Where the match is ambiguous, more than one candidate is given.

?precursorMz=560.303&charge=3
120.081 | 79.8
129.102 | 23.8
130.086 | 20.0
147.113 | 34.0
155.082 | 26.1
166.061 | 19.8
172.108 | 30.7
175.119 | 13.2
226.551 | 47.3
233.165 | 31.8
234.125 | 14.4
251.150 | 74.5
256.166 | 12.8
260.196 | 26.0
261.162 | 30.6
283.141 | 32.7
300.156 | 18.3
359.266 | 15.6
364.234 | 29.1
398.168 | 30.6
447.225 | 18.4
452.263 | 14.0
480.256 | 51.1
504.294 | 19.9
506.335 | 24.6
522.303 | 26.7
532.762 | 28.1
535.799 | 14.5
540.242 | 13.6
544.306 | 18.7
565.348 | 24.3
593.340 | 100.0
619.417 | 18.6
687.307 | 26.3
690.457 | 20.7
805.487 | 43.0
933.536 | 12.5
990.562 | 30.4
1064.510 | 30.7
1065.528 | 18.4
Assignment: FLVVGVPYHSEYLR (60%)
Interpreted peaks: immonium F at 120.081, y(1) at 175.119, a(2) at 233.165, b(2) at 261.162, y(8)^2 at 532.762, y(8) at 1064.510
Likely co-fragmented peptide: IHISAAPGQDALFVIK (3+, m/z 560.65): y(1) at 147.113, b(2) at 251.150, y(2) at 260.196, y(3) at 359.266, b(3) at 364.234, y(4) at 506.335, b(5) at 522.303, b(6) at 593.340, y(5) at 619.417, y(6) at 690.457, y(7) at 805.487, y(8) at 933.536, y(9) at 990.562

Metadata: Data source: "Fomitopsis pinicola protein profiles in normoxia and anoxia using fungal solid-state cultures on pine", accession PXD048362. Sample from Fomitopsis pinicola. Proteins were digested with trypsin. Acquisition instrument: Orbitrap Exploris 480.